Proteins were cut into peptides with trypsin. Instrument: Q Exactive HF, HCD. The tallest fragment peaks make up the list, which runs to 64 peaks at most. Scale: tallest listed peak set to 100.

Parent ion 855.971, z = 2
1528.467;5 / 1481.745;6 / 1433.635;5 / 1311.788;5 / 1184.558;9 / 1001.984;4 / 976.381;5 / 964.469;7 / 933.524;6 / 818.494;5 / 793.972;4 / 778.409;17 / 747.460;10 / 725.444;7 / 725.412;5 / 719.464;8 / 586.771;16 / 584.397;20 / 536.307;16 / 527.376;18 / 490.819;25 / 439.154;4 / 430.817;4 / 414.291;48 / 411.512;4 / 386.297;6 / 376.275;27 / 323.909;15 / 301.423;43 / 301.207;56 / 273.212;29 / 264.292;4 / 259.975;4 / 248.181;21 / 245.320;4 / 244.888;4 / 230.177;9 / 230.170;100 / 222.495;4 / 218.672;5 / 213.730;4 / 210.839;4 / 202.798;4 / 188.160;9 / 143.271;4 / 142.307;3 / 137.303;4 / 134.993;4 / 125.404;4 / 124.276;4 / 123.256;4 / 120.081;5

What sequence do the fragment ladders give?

The neutral mass calculated from the precursor m/z 855.971 and charge 2+ is 1709.927 Da.

y series from the C-terminal end, starting value H2O + H+ (19.018):
y1 376.275: +357.257 = K(+229.16)
y2 536.307: +160.032 = C(+57.02)
y4 778.409: +242.102 = tentatively N + Q, order unknown
y? 964.469: +186.060 = tentatively W, or A + D, or E + G, order unknown
y? 1184.558: +220.089 = tentatively G + Y, order unknown
Last y ion to MH+: 526.38 = a gap, left open

Reading from the N-terminal end, the b series starts at a proton (1.007):
b1 301.207: +300.200 = A with the terminal +229.16
b2 414.291: +113.084 = L/I
b3 527.376: +113.085 = L/I
b4 584.397: +57.021 = G
b5 747.460: +163.063 = Y
b6 818.494: +71.034 = A
b7 933.524: +115.030 = D

Putting the steps together: (+229.16)-ALLGYAD[242.102]C(+57.02)K(+229.16). This is not a full sequence. I and L are not distinguished.

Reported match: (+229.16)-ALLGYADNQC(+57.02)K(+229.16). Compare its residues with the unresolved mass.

242.102 = NQ (calculated 242.102)
Calculated mass 1709.918 Da; observed 1709.927 Da.

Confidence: 99%
Identified fragments: y1 376.28 | y2 536.31 | y4 778.41 | y6 964.47 | y8 1184.56 | b1 301.21 | b2 414.29 | b3 527.38 | b4 584.40 | b5 747.46 | b6 818.49 | b7 933.52 | a1 273.21 | a2 386.30 | a5 719.46 | tag ion 230.17